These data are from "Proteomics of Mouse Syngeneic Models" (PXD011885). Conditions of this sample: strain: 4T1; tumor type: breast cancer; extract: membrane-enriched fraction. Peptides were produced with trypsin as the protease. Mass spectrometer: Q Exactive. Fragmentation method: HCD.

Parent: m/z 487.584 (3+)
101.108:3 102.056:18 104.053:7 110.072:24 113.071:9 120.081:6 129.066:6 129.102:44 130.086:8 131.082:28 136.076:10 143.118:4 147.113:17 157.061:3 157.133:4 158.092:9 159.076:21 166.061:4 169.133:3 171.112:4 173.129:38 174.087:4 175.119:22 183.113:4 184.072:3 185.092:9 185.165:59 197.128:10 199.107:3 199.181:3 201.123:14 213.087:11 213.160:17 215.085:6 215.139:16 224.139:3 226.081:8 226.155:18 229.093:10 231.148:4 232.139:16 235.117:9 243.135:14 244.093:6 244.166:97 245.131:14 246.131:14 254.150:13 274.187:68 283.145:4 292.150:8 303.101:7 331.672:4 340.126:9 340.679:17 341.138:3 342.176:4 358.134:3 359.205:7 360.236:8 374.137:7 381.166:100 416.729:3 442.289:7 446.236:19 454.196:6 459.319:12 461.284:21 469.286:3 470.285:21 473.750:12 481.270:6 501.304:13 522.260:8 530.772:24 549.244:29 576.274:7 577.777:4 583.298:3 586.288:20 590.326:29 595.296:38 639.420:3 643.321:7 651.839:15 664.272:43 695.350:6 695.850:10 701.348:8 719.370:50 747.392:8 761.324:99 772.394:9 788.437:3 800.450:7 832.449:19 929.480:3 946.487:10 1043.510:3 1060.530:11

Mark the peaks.
immonium K: 101.108
immonium E: 102.056
a2: 131.082
y1-NH3: 158.092
b2: 159.076
y1: 175.119
y4 2+: 231.148
y2: 232.139
a3: 244.166
b3-H2O: 254.150
ENN-H2O internal: 340.126
NNL internal: 342.176
ENN internal: 358.134
y3: 360.236
y7 2+: 416.729
y4: 461.284
y8 2+: 473.750
y9-NH3 2+: 522.260
y9 2+: 530.772
y10-H2O 2+: 586.288
y5: 590.326
y10 2+: 595.296
y11-NH3 2+: 643.321
y11 2+: 651.839
y12 2+: 695.350
y12 2+ 13C: 695.850
y6-H2O: 701.348
y6: 719.370
y7: 832.449
y8-NH3: 929.480
y8: 946.487
y9-NH3: 1043.510
y9: 1060.530

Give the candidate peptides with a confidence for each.
- ASLENNLEETKGR (confidence 99%)

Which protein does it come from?
Keratin, type I cytoskeletal 14 (Krt14, Q61781), residues 359 to 371.

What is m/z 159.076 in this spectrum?
m/z 159.076 is b2: the first 2 residues (AS), charge 1+.

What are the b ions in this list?
b2.

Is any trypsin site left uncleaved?
The peptide has 1, after K11.